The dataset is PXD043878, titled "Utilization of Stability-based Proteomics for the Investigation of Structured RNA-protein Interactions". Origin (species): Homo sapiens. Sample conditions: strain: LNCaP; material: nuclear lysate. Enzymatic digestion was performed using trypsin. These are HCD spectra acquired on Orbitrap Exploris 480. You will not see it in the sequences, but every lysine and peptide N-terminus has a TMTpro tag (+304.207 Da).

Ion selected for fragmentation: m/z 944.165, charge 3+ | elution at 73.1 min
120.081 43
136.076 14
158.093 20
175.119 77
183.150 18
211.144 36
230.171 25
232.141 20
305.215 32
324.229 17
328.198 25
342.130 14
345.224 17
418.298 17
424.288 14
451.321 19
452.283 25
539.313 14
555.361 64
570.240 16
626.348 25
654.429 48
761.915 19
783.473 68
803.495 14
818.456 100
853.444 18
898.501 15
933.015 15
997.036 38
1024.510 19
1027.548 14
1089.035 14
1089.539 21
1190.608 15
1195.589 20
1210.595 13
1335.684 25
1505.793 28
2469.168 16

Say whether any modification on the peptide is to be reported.
No modifications to list.

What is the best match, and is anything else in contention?
1. FSSPDEIDLPRELEDEVPILGR: 0.99

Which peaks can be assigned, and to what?
818.456 → y14++
175.119 → y1+
783.473 → y7+
555.361 → y5+
654.429 → y6+
120.081 → Imm-F
997.036 → y17++
211.144 → internal LP
305.215 → cleaved tag
1505.793 → y13-NH3+
328.198 → y3-NH3+
626.348 → b3+
452.283 → b1+
1089.539 → b16++ isotope
158.093 → y1-NH3+
1195.589 → b8+
232.141 → y2+
761.915 → y13++
1024.510 → b15++
183.150 → internal LP-CO
324.229 → internal PIL
345.224 → y3+
570.240 → internal PDEID
898.501 → y8+
539.313 → b2+
1027.548 → y9+
424.288 → a1+
342.130 → internal PDE
1089.035 → b16++